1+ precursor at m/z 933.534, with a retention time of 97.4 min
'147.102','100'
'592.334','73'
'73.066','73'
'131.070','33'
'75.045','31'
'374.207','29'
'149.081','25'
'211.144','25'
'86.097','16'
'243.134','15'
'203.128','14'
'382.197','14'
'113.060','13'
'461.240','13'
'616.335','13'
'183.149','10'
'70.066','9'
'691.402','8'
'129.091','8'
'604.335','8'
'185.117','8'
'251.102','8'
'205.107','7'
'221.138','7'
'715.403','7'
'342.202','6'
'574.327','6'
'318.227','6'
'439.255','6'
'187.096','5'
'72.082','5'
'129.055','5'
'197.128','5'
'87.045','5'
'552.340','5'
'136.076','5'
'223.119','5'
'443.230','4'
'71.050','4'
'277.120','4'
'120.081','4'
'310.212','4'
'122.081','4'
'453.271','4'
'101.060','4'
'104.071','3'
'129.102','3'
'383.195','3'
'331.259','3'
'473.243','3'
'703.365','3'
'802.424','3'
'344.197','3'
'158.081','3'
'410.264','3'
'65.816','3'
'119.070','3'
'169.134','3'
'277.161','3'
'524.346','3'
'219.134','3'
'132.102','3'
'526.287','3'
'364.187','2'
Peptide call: IEVPLYSL
P(correct): 0.99
Molecular formula: C45H72N8O13; Protein match: Heat shock protein 105 kDa (HSPH1, Q92598); Position in protein: 317-324; Organism: Homo sapiens; Precursor neutral mass: 932.527 Da
Assigned peaks: P immonium 70.066; V immonium 72.082; L/I immonium 86.097; y1+ 132.102; Y immonium 136.076; y2+ 219.134; b2+ 243.134; int. VPL 310.212; b3+ 342.202; y3-H2O+ 364.187; int. PLY 374.207; y3+ 382.197; b4+ 439.255; int. PLYS 461.240; a5+ 524.346; b5+ 552.340; y5-H2O+ 574.327; y5+ 592.334; y6+ 691.402; b6+ 715.403

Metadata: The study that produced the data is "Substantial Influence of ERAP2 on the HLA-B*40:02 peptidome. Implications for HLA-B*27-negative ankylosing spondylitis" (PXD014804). Sample from Homo sapiens. The sample: strain: HMy2.C1R transfected with HLA-B*40:02; material: B lymphoblastoid cells; extract: HLA class I-bound peptides (W6/32 immunoaffinity, acid elution). The peptides were measured without protease digestion. Spectra were acquired by HCD fragmentation; the instrument was Q Exactive.